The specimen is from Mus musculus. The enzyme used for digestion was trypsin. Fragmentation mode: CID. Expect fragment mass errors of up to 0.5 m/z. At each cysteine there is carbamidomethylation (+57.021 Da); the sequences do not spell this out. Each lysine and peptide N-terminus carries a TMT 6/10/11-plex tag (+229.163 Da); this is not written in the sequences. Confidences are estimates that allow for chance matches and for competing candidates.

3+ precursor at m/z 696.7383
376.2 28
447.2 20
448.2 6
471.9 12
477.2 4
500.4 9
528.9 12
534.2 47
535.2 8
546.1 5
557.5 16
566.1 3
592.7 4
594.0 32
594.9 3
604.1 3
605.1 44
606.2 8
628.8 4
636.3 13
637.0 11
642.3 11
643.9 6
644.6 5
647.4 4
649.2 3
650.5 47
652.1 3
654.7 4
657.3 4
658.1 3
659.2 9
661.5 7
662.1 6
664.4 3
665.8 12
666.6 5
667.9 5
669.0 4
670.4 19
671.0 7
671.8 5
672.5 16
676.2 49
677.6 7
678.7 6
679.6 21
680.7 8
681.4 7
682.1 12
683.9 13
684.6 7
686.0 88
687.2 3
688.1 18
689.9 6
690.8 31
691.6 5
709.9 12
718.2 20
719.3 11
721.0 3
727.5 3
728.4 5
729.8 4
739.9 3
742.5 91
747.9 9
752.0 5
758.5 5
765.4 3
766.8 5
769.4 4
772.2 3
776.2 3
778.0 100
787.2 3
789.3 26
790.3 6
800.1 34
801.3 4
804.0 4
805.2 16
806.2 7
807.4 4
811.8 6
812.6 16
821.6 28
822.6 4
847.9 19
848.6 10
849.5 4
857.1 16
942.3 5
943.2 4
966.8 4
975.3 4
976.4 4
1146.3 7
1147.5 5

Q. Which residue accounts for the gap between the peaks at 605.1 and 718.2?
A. Spacing 113.1 -> leucine or isoleucine (L/I), residue mass 113.1.

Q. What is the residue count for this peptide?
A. 16 residues long.

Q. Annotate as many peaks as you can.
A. 376.2 [y1+ +K], 447.2 [y2+ +A], 534.2 [y3+ +S], 605.1 [y4+ +A], 718.2 [y5+ +L], 789.3 [y6+ +A], 642.3 [y11++], 805.2 [b5+], 942.3 [b6+ +H], 471.9 [b6++], 500.4 [b7++ +G], 528.9 [b8++ +G], 557.5 [b9++ +G], 650.5 [b10++ +W], 686.0 [b11++ +A], 742.5 [b12++ +L], 778.0 [b13++ +A], 821.6 [b14++ +S], 857.1 [b15++ +A], 847.9 [b15-H2O++], 690.8 [parent-H2O+++], 448.2 [y2+ isotope], 535.2 [y3+ isotope], 606.2 [y4+ isotope], 719.3 [y5+ isotope], 790.3 [y6+ isotope], 806.2 [b5+ isotope]

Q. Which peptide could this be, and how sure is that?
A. SVIYIHGGGWALASAK
Confidence in the match: 99%
Competing matches: none close

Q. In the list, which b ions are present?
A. b5, b6, b7, b8, b9, b10, b11, b12, b13, b14 and b15.

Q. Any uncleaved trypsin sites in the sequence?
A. No.